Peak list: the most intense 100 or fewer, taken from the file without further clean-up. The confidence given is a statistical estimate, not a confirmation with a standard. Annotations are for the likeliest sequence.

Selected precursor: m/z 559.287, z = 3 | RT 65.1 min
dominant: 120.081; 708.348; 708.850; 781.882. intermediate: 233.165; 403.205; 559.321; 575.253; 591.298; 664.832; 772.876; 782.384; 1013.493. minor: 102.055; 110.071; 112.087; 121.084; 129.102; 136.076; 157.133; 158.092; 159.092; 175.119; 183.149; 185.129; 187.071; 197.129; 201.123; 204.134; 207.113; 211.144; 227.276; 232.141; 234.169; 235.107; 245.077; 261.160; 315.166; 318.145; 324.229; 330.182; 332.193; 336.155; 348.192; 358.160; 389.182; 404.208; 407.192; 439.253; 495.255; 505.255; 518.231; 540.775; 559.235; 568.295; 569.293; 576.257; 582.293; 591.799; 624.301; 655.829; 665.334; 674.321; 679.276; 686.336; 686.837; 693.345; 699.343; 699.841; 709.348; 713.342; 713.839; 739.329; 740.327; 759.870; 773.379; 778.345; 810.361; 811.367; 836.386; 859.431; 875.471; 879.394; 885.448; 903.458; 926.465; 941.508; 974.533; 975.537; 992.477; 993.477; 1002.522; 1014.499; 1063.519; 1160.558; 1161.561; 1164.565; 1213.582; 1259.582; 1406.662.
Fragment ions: no assignments
Suggested sequence: no peptide assigned

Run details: Proteins were subjected to digestion with trypsin. For these spectra the fragmentation method was HCD.